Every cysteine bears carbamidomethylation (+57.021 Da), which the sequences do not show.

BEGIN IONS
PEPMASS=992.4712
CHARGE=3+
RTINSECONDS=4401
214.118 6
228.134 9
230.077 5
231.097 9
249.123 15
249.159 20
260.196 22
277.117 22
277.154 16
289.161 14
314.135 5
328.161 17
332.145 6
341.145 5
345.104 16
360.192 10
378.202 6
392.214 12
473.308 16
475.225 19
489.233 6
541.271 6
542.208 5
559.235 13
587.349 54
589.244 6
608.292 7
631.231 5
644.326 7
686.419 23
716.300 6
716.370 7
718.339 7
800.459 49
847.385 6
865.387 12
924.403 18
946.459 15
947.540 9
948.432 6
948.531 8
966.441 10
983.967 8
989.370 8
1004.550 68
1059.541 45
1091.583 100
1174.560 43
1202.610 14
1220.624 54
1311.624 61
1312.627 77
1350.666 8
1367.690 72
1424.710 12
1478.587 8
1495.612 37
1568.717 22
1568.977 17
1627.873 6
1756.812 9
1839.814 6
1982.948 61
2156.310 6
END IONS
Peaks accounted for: 260.196 -> y2 +LK, 473.308 -> y4 +NV, 587.349 -> y5 +N, 686.419 -> y6 +V, 800.459 -> y7 +N, 1004.550 -> y9 +GF, 1091.583 -> y10 +S, 1220.624 -> y11 +E, 1367.690 -> y12 +F, 277.154 -> b2 +YL, 378.202 -> b3 +T, 608.292 -> b5 +ET, 865.387 -> b7 +QE, 966.441 -> b8 +T, 1495.612 -> b13, 1202.610 -> y11-H2O, 1350.666 -> y12-NH3, 360.192 -> b3-H2O, 489.233 -> b4-H2O, 718.339 -> b6-H2O, 847.385 -> b7-H2O, 948.432 -> b8-H2O, 1478.587 -> b13-NH3, 249.159 -> a2, 214.118 -> int NV, 230.077 -> int ND, 231.097 -> int TE, 249.123 -> int FE-CO, 277.117 -> int FE, 314.135 -> int TET-H2O, 328.161 -> int NVN, 332.145 -> int TET, 345.104 -> int NDD
ID: YLTETQETGQNDDIFESGFNVNNVLK - 99%
Theoretical neutral mass: 2974.3832 Da
Error: +2.9 ppm
Intensity explained: 57%
Species: Schistosoma mansoni
Likely also present: NLSDEIHDLTEQLGEGGR (2+), giving 228.134 -> b2, 289.161 -> y3, 475.225 -> y5, 559.235 -> b5, 716.370 -> y7, 924.403 -> b8, 946.459 -> y9, 1059.541 -> y10, 1174.560 -> y11, 1311.624 -> y12, 1424.710 -> y13

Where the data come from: Sampled organism(s): Schistosoma mansoni. Sample conditions: material: esophageal fragment of adult worm; time: adult, 45 days after mouse infection. Protease used: trypsin. Analysis was carried out on Q Exactive HF.